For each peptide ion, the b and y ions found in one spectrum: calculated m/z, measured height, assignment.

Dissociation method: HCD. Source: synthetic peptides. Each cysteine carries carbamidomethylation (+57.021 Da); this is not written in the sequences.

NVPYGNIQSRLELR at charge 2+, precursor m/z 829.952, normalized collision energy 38
175.119 52 y1
214.119 19 b2
288.203 68 y2
311.171 3 b3
417.246 6 y3
530.330 10 y4
593.339 6 y10²⁺
674.870 2 y11²⁺
723.397 100 y12²⁺
772.931 9 y13²⁺
901.521 3 y7
1185.670 5 y10
1371.702 15 b12
1445.786 9 y12

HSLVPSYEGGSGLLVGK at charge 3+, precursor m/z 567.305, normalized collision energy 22
204.134 32 y2
303.203 13 y3
311.171 2 b6²⁺
392.703 9 b7²⁺
394.237 7 y9²⁺
416.287 7 y4
437.251 54 b4
457.224 23 b8²⁺
458.759 9 y10²⁺
485.735 14 b9²⁺
514.246 7 b10²⁺
540.290 11 y11²⁺
557.762 3 b11²⁺
586.392 17 y6
621.336 32 b6
632.333 10 y13²⁺
642.815 8 b13²⁺
673.424 11 y7
699.357 10 b14²⁺
730.446 29 y8
748.891 11 b15²⁺
784.399 43 b7
787.467 100 y9
913.441 10 b8
916.510 25 y10
1171.538 3 b12

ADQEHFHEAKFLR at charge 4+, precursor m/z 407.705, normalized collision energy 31
175.119 94 y1
187.071 31 b2
212.139 7 y5³⁺
282.187 7 y4²⁺
288.203 34 y2
317.705 29 y5²⁺
332.139 6 b8³⁺
382.227 9 y6²⁺
395.549 29 y9³⁺
435.271 100 y3
438.563 11 y10³⁺
450.756 55 y7²⁺
519.592 69 y12³⁺
524.290 62 y8²⁺
563.366 46 y4
592.820 54 y9²⁺
634.404 72 y5
657.341 31 y10²⁺
763.446 47 y6
900.505 32 y7
1047.573 12 y8

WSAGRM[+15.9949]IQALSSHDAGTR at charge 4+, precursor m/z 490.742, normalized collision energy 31
175.119 15 y1
274.119 9 b2
328.659 59 y6²⁺
333.188 18 y3
372.175 26 y7²⁺
404.225 74 y4
415.691 44 y8²⁺
472.233 28 y9²⁺
507.752 38 y10²⁺
519.252 100 y5
539.271 19 y15³⁺
562.950 44 y16³⁺
571.781 3 y11²⁺
591.960 76 y17³⁺
656.311 41 y6
743.343 35 y7
830.375 77 y8
943.459 14 y9
1014.496 10 y10

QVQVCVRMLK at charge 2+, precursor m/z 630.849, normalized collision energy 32
147.113 53 y1
228.134 35 b2
260.197 23 y2
356.193 18 b3
391.237 8 y3
455.261 6 b4
517.286 17 y8²⁺
547.338 20 y4
557.797 15 b9²⁺
566.820 11 y9²⁺
646.407 13 y5
806.438 82 y6
905.506 67 y7
1001.502 5 b8
1033.565 100 y8